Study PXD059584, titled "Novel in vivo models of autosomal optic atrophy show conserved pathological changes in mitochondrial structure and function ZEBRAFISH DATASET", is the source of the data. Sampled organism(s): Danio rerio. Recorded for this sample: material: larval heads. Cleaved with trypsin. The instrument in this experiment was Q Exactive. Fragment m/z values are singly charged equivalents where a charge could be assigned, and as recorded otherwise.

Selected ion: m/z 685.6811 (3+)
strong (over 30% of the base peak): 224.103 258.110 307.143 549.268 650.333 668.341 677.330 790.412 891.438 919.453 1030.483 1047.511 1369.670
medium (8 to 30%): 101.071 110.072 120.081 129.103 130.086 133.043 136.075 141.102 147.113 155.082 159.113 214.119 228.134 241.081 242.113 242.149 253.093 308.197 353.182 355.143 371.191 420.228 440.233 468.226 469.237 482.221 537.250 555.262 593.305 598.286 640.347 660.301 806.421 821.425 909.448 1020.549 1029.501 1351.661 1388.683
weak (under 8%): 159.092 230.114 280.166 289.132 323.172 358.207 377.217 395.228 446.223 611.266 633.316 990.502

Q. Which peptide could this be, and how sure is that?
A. C[+57.0215]PPLSLPGSVQELQELC[+57.0215]K
ID confidence: firm

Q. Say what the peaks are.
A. 147.11 = y1; 307.14 = y2; 420.23 = y3; 549.27 = y4; 677.33 = y5; 790.41 = y6; 919.45 = y7; 1047.51 = y8; 355.14 = b3; 468.23 = b4; 555.26 = b5; 668.34 = b6; 909.45 = b9; 129.10 = y1-18; 130.09 = y1-17; 289.13 = y2-18; 660.30 = y5-17; 1029.50 = y8-18; 1030.48 = y8-17; 1369.67 = y12-18; 537.25 = b5-18; 650.33 = b6-18; 891.44 = b9-18; 990.50 = b10-18; 133.04 = a1; 440.23 = a4; 640.35 = a6; 155.08 = internal-PG; 224.10 = internal-PGS-18; 228.13 = internal-VQ; 242.11 = internal-PGS; 242.15 = internal-LQ; 308.20 = internal-PPL; 353.18 = internal-QEL-18; 371.19 = internal-QEL; 395.23 = internal-PPLS; 469.24 = internal-PGSVQ; 598.29 = internal-PGSVQE; 101.07 = immonium Q

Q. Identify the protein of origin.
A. Troponin I type 2B (skeletal, fast), Tandem duplicate 2 (tnni2b.2, Q6DHP2), residues 45 to 62.

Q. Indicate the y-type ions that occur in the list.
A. y1, y2, y3, y4, y5, y6, y7 and y8.

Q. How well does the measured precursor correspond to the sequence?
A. m/z calculated: 685.6798. Resulting error: +1.9 ppm.

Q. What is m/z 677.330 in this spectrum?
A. m/z 677.330 represents y5, namely the last 5 residues (QELCK), charge 1+.